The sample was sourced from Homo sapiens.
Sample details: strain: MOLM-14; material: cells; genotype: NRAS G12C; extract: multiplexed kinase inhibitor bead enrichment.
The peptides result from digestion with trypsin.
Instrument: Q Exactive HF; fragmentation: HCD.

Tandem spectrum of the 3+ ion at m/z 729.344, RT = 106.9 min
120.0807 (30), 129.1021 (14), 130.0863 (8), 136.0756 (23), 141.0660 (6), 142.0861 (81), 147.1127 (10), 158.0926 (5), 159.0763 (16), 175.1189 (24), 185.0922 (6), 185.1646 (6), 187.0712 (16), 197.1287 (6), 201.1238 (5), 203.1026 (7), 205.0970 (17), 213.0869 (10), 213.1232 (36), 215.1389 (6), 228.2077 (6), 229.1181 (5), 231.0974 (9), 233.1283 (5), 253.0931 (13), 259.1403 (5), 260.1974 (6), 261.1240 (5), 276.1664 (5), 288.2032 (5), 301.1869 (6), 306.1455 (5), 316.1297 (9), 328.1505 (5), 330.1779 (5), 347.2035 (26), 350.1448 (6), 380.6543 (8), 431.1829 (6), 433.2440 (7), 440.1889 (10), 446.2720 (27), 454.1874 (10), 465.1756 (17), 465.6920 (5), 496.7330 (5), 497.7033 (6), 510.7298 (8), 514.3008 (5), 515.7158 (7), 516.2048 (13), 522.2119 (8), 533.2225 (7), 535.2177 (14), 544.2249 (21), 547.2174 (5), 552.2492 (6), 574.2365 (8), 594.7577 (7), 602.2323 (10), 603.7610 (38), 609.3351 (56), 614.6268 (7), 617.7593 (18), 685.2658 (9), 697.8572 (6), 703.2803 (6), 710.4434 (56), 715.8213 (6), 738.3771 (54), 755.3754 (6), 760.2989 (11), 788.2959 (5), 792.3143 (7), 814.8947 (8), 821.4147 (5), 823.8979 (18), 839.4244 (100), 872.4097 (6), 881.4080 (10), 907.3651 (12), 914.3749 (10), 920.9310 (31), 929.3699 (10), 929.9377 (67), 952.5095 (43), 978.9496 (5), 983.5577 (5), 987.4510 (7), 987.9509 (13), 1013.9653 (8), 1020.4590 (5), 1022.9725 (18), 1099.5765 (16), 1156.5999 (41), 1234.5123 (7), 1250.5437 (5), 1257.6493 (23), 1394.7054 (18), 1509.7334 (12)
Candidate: [Acetyl]-VADPDHDHTGFLTEYVATR
Assignment confidence: 85%
Mods: acetylation on the N-terminus; Chemical formula: C96H140N26O33; Calculated monoisotopic mass: 2185.0076 Da; Share of listed intensity explained: 74%; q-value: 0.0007; Protein: Mitogen-activated protein kinase 1 (MAPK1, P28482); Residues: 173-191; Protein's organism: Homo sapiens; Order not shown by the fragments: none
Fragment matches: immonium F = 120.0807 | immonium Y = 136.0756 | TG-18 internal = 141.0660 | b1 = 142.0861 | y1-17 = 158.0926 | TG internal = 159.0763 | y1 = 175.1189 | DP-28 internal = 185.0922 | AD internal = 187.0712 | LT-18 internal = 197.1287 | TE-28 internal = 203.1026 | GF internal = 205.0970 | DP internal = 213.0869 | b2 = 213.1232 | LT internal = 215.1389 | TE internal = 231.0974 | DH internal = 253.0931 | y2-17 = 259.1403 | y2 = 276.1664 | TGF internal = 306.1455 | b3 = 328.1505 | y3-17 = 330.1779 | y3 = 347.2035 | PDH internal = 350.1448 | y4 = 446.2720 | DPDH internal = 465.1756 | b9^2 = 515.7158 | b10-18^2 = 535.2177 | b10^2 = 544.2249 | PDHDH internal = 602.2323 | y5 = 609.3351 | b11^2 = 617.7593 | y12^2 = 697.8572 | PDHDHT internal = 703.2803 | b13-18^2 = 715.8213 | y6 = 738.3771 | y13^2 = 755.3754 | b7 = 792.3143 | y14-18^2 = 814.8947 | y7-18 = 821.4147 | y14^2 = 823.8979 | y7 = 839.4244 | y15-18^2 = 872.4097 | y15^2 = 881.4080 | y16-18^2 = 920.9310 | b8 = 929.3699 | y16^2 = 929.9377 | y8 = 952.5095 | y17^2 = 987.4510 | y17^2 M+1 = 987.9509 | y18-18^2 = 1013.9653 | y18^2 = 1022.9725 | y9 = 1099.5765 | y10 = 1156.5999 | b11 = 1234.5123 | y11 = 1257.6493 | y12 = 1394.7054 | y13 = 1509.7334